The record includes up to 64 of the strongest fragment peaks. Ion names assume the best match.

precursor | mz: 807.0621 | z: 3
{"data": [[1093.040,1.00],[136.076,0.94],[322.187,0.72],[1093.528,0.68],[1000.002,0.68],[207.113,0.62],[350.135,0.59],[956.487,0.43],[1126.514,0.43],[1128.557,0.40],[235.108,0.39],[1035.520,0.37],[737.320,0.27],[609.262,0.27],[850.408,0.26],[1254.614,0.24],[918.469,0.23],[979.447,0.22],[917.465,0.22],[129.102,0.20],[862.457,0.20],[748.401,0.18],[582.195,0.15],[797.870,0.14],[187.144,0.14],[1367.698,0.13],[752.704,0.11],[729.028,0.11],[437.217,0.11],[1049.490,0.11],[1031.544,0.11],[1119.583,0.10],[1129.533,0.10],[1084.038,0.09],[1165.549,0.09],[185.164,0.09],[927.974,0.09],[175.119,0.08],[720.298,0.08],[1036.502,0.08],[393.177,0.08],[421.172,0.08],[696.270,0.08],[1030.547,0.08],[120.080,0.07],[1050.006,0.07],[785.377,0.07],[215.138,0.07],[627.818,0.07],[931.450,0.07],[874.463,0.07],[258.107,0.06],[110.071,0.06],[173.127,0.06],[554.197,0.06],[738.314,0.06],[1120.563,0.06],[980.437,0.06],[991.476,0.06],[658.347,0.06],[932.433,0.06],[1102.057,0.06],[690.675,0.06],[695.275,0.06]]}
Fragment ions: immonium F (120.080) | immonium Y (136.076) | y1 (175.119) | a2 (207.113) | b2 (235.108) | int. ADA (258.107) | y2 (322.187) | b3 (350.135) | a4 (393.177) | b4 (421.172) | y3 (437.217) | y5 (609.262) | y10++ (627.818) | b7 (696.270) | y6-NH3 (720.298) | y19+++ (729.028) | y6 (737.320) | y12++ (748.401) | y20+++ (752.704) | b14++ (785.377) | y7 (850.408) | y14++ (862.457) | y15++ (927.974) | y16++ (956.487) | y8 (979.447) | y17-NH3++ (991.476) | y17++ (1000.002) | y18++ (1035.520) | b19++ (1049.490) | y19-H2O++ (1084.038) | y19++ (1093.040) | y9 (1126.514) | y20++ (1128.557) | b11 (1165.549) | y10 (1254.614) | y11 (1367.698)
First choice: YADASGMLDKLKFEIQGDDFR
Estimated confidence: 99%
Molecular formula: C107H163N27O35S
Theoretical neutral mass: 2418.1526 Da
Explained intensity: 75%
Bonds covered: 18 of 20
Species: Cellulophaga lytica
Neutral mass: 2418.164 Da
Order taken from the database: L8-D9, G17-D18

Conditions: The study covers Cellulophaga lytica and Pseudosulfitobacter pseudonitzschiae. Sample details: material: cells from agar colonies; medium: RMAR agar (1.2% agar). The peptides result from digestion with trypsin. Which instrument and fragmentation? Orbitrap Exploris 480 and HCD.